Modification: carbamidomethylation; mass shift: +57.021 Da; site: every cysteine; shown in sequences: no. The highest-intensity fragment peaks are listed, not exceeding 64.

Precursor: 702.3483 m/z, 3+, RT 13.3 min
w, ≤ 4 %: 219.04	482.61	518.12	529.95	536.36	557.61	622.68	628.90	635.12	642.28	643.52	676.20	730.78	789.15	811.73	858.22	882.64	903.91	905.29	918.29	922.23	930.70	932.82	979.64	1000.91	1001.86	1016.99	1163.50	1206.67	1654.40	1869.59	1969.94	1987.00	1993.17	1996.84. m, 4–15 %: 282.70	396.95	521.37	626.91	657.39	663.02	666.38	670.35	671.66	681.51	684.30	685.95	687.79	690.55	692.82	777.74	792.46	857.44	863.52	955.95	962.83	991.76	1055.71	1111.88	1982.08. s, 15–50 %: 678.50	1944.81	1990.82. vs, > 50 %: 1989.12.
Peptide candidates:
  IAYTTKSYSVQANPEGGRY, 90%
Modifications: none
Calculated mass: 2104.0225 Da
Mass error: +0.3 ppm
Intensity explained: 14%
Bonds covered: 3 of 18
Protein's organism: Phaeodactylum tricornutum
Order not fixed by the main ion series: I1-Q11, N13-R18
Peak annotations: 792.46 = y7 | 396.95 = y7^2 | 863.52 = y8 | 657.39 = b12^2 | 962.83 = b18^2 | 678.50 = b6 or y6

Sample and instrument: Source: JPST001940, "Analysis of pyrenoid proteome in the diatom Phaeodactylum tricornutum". Derived from Phaeodactylum tricornutum. Cleaved with trypsin. Instrument | LTQ Orbitrap. Fragments were measured at unit resolution, so match them within 0.5 m/z.